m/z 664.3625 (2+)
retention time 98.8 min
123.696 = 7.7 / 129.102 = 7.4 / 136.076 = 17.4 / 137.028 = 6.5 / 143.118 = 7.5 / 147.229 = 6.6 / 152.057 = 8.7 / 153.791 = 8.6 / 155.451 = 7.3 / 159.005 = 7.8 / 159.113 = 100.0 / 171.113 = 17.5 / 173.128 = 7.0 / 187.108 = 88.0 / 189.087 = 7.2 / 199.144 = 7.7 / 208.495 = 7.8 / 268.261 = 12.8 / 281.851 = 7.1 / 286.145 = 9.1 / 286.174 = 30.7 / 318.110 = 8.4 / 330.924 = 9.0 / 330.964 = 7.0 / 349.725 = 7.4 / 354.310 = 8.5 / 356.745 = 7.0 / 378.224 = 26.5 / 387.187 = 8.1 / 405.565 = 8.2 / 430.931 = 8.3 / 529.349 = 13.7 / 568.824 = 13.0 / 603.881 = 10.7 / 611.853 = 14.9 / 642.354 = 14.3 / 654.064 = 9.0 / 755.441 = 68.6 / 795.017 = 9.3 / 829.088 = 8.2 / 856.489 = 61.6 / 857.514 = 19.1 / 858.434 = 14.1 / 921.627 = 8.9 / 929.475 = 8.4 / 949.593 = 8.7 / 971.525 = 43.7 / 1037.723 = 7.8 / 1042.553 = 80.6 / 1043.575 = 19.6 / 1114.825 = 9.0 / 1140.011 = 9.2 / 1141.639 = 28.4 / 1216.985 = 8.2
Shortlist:
1. SVVADTPELQRI 0.99
Chemical formula: C57H98N16O20
Calculated monoisotopic mass: 1326.7143 Da
Matched intensity: 53%
Cleavages seen: 5 of 11
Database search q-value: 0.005
From protein: LIM and SH3 domain protein 1 (LASP1, Q14847)
Position in protein: 99-110
Order not fixed by the main ion series: S1-V2, A4-D5, P7-E8, L9-I12
Peak assignments:
y4 529.349
y6 755.441
y6^2+ 378.224
y7 856.489
y9 1042.553
b2 187.108
b3 286.174
a2 159.113
int VA-28 143.118
int VA 171.113
int VV 199.144
int VADT 387.187

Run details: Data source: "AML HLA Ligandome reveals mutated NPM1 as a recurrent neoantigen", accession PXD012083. Organism of origin: Homo sapiens. Sample conditions: material: peripheral blood mononuclear cells; clinical group: acute myeloid leukemia; extract: HLA-bound peptides (immunoprecipitation). Digestion enzyme: none used. Precursors were fragmented using HCD.